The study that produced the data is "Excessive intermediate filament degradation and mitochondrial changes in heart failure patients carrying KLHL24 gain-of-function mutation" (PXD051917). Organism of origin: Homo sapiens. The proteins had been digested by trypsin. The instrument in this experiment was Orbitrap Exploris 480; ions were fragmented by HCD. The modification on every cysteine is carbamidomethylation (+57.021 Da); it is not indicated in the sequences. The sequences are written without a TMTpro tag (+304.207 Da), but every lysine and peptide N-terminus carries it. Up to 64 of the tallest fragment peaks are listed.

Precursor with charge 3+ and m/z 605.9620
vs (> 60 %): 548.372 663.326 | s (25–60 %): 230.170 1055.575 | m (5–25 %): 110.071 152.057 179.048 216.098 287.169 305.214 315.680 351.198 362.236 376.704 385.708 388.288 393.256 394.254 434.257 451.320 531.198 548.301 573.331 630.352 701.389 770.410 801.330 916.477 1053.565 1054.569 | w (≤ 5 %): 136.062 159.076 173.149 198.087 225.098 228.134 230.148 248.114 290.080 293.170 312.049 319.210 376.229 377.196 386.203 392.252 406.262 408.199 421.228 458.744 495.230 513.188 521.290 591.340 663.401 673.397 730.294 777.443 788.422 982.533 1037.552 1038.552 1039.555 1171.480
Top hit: GPNGASAGVAAQHSQC (prob. 0.99)
PTMs: only the fixed ones | Molecular formula: C67[13C]7H119N23[15N]2O26S | Calculated mass: 1814.8654 Da | Backbone bonds with an ion: 10 of 15 | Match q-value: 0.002 | From protein: Pyruvate dehydrogenase E1 component subunit beta, mitochondrial (PDHB, P11177) | Position in protein: 146-161 | Precursor neutral mass: 1814.864 Da | Peptide ends: one end was not made by the enzyme | Residues whose order the peaks leave open: P2-N3, A7-G8, A11-Q12, H13-Q15
What each peak is: y1 at 179.05 | y4 at 531.20 | y6 at 730.29 | y7 at 801.33 | b1 at 362.24 | b3 at 573.33 | b4 at 630.35 | b5 at 701.39 | b6 at 788.42 | b8 at 916.48 | y2-17 at 290.08 | y4-18 at 513.19 | b6-18 at 770.41 | a5 at 673.40 | int. GAS-18 at 198.09 | int. GAS at 216.10 | int. AGV at 228.13 | int. AAQH at 408.20 | Imm-H at 110.07 | whole tag at 305.21